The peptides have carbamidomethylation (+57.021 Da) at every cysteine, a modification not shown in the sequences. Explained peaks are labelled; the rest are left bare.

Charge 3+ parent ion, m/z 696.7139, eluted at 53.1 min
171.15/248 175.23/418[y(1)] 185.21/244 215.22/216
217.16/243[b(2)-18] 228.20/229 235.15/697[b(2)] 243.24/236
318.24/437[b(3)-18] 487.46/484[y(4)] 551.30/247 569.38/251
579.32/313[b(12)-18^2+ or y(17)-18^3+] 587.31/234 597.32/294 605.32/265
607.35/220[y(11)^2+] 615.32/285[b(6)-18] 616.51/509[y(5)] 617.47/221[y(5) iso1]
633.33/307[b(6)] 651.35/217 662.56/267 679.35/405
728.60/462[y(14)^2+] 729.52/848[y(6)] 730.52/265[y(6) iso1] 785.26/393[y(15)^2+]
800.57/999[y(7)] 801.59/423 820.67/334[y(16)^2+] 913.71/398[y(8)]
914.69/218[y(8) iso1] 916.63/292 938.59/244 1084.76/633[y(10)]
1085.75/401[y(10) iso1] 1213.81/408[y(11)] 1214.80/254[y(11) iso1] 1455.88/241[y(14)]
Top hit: M[Oxidation]STLALGGQEGNLALEALKR (0.99)
Elemental formula: C88H154N26O30S
Mass error: +7.4 ppm
Bonds covered: 12 of 19
From protein: Uncharacterized protein (Tb11.47.0024, Q387C7)
Position in protein: 225-244
Protein's organism: Trypanosoma brucei
Order taken from the database: M1-S2, T3-L4, G7-Q9, G11-N12, A17-K19

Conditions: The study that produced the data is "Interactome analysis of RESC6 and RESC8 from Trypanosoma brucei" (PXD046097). The analysed material came from Trypanosoma brucei. Sample conditions: strain: procyclic form 29-13; material: mitochondrial extract; extract: streptavidin pulldown of biotinylated proteins; genotype: RESC6-TurboID, RESC14 RNAi. The enzyme used for digestion was trypsin. Mass spectrometer Orbitrap Fusion Lumos, fragmentation HCD. The fragment scans are low resolution (about ±0.5 m/z).